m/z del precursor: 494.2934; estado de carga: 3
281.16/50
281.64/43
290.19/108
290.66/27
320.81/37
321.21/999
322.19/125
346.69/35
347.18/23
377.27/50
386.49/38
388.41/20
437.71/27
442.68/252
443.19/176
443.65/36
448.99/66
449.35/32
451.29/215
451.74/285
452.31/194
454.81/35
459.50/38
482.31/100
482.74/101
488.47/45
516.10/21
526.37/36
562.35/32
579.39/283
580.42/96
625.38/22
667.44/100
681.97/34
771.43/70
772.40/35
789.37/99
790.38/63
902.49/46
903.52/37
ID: [+304.2071]-FYSSLQK[+304.2071] (near certain)
Chemical formula: C57[13C]14H111N11[15N]4O18 | Theoretical neutral mass: 1479.8583 Da | Share of listed intensity explained: 39% | Bond coverage: 3 of 6 | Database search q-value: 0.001 | Residues the ladder does not order: F1-S4
Assignments: 451.29 is y1, 579.39 is y2, 290.19 is y2++, 346.69 is y3++, 789.37 is b4, 902.49 is b5, 451.74 is b5++, 562.35 is y2-NH3, 771.43 is b4-H2O, 442.68 is b5-H2O++, 580.42 is y2 isotope, 772.40 is b4-H2O isotope, 790.38 is b4 isotope

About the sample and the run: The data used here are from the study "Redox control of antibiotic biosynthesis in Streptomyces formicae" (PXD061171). The origin of the sample is Streptomyces formicae. The sample: material: whole-cell biomass; medium: SFM agar; time: 5 days growth. Digest: trypsin. Instrument used: Orbitrap Eclipse. Fragmentation used: CID. Fragment tolerance: 0.5 m/z.